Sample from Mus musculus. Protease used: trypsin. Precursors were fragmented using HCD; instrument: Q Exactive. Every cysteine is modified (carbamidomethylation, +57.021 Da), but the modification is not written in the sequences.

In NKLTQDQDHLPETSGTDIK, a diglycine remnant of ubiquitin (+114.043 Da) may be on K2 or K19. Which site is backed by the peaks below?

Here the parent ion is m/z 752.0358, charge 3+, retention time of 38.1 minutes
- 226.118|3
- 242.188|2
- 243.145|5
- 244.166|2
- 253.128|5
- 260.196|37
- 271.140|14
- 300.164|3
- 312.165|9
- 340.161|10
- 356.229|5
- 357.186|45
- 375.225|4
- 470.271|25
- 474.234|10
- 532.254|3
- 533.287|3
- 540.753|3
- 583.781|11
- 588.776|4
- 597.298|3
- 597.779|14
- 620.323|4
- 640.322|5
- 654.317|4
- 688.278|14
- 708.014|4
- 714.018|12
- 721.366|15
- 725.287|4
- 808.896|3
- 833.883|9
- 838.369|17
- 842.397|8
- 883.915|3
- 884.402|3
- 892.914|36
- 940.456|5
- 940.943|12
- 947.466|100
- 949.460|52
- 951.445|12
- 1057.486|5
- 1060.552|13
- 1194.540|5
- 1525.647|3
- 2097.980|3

b2+ at 357.186, y9+ at 947.466 and y17++ at 949.460 can be explained by K2 but not by K19. The modification is placed on K2, which gives NK[+114.0429]LTQDQDHLPETSGTDIK.

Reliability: 0.99
Fragment assignments:
mz,ion
947.466,y9+
949.460,y17++
357.186,b2+
260.196,y2+
892.914,y16++
470.271,b3+
721.366,y7+
597.779,b9++
1060.552,y10+
940.943,y17-NH3++
714.018,y18+++
474.234,y9++
340.161,b2-NH3+
833.883,y15-NH3++
842.397,y15++
940.456,b16++
356.229,K[+114.0429]L internal
1057.486,b8+
1194.540,b9+
588.776,b9-H2O++
654.317,b10++
375.225,y3+
620.323,y6+
884.402,y16-NH3++
883.915,y16-H2O++
808.896,b13-H2O++
533.287,y5+
242.188,y2-H2O+